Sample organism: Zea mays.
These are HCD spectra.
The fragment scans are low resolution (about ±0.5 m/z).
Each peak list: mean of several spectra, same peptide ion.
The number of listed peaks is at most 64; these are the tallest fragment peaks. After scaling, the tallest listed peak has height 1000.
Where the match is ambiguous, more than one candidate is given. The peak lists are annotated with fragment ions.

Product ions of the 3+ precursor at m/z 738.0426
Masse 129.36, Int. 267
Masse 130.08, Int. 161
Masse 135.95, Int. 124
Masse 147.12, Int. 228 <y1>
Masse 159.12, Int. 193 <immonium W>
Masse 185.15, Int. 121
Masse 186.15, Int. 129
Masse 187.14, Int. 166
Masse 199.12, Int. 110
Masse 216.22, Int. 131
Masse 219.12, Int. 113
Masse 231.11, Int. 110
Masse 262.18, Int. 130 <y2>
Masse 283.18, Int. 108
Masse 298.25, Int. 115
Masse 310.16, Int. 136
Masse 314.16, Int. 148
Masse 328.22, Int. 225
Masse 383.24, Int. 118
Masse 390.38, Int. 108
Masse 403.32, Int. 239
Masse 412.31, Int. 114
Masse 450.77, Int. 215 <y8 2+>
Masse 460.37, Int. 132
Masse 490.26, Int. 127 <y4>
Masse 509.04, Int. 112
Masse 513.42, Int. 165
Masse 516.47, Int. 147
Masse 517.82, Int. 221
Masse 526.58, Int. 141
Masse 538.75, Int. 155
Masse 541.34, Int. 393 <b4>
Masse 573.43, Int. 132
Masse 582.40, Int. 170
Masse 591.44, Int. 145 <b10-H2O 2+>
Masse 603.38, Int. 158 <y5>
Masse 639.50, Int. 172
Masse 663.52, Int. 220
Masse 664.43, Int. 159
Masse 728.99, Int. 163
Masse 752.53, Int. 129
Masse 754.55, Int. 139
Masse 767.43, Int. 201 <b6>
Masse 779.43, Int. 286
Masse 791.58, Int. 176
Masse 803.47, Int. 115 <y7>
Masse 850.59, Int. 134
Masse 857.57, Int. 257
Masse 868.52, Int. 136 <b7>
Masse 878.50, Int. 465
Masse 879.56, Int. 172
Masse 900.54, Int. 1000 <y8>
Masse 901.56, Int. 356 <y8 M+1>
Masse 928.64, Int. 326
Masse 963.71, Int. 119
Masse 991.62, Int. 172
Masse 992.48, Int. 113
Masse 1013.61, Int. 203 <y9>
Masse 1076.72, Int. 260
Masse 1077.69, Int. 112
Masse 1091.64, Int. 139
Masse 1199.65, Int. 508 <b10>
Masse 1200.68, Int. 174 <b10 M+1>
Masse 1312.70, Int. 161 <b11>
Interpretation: RTPWPETTTELPAELLDDK (prob. 99%)
Modifications: none; Elemental formula: C98H154N24O34; Theoretical neutral mass: 2211.1059 Da